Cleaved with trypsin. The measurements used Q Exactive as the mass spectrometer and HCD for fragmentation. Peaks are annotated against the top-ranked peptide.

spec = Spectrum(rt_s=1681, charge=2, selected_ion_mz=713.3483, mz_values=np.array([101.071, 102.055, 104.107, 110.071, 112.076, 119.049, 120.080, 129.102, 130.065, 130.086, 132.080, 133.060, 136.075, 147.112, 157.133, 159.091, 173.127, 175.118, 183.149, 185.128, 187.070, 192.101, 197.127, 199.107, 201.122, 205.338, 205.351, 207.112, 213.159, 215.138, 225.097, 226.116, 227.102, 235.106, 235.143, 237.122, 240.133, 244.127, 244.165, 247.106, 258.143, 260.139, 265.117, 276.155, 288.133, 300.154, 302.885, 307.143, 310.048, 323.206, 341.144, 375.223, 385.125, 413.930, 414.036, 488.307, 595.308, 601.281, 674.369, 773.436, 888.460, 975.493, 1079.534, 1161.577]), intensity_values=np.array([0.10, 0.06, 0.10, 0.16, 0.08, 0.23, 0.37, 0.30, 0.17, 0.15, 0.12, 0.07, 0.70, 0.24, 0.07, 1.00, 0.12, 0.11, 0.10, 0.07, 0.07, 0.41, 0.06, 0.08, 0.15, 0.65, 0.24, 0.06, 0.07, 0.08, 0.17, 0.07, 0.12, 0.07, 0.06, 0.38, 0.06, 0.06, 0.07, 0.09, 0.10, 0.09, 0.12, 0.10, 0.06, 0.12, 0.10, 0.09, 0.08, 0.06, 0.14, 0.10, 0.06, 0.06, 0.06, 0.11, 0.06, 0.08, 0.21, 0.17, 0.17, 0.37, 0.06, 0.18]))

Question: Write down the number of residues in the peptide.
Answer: Peptide length = 12 residues.

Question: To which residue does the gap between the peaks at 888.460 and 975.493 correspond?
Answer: The gap comes to 87.033. The residue that fits is serine (S), residue mass 87.032.

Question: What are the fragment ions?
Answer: 147.112 y1, 276.155 y2, 375.223 y3, 488.307 y4, 674.369 y6, 773.436 y7, 888.460 y8, 975.493 y9, 1161.577 y10, 265.117 b2, 129.102 y1-H2O, 130.086 y1-NH3, 258.143 y2-H2O, 247.106 b2-H2O, 237.122 a2, 187.070 int GQ(+0.98), 213.159 int LV, 260.139 int TW-CO, 288.133 int TW, 300.154 int GQ(+0.98)L, 102.055 imm. E, 136.075 imm. Y, 159.091 imm. W

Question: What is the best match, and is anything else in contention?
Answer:
1) YTWSDVGQ(+0.98)LVEK 0.98